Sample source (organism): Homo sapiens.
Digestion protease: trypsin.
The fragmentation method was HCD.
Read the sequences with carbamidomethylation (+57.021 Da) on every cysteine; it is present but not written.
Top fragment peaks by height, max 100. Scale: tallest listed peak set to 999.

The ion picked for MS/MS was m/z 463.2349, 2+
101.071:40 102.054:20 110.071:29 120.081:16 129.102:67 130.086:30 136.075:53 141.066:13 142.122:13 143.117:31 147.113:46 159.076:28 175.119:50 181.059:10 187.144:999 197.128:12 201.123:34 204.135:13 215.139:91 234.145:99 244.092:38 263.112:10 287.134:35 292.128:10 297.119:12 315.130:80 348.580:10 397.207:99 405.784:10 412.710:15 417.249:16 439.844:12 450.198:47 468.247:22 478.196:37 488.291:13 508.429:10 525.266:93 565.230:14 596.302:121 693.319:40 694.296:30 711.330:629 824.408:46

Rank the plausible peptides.
TLN[+0.9840]AGAYSK
Posterior probability: 99%

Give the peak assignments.
y1-H2O: 129.10
y1-NH3: 130.09
Imm-Y: 136.08
y1: 147.11
a2: 187.14
b2-H2O: 197.13
b2: 215.14
y2: 234.15
N[+0.9840]AG internal: 244.09
GAY internal: 292.13
N[+0.9840]AGA internal: 315.13
y3: 397.21
y8++: 412.71
y4: 468.25
y5: 525.27
y6: 596.30
y7-H2O: 693.32
y7: 711.33
y8: 824.41

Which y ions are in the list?
y1, y2, y3, y4, y5, y6, y7 and y8.

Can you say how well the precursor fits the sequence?
The mass error is 0.0 ppm, as the calculated m/z is 463.2349.

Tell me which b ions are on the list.
b2.

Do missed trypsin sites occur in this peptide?
It has none.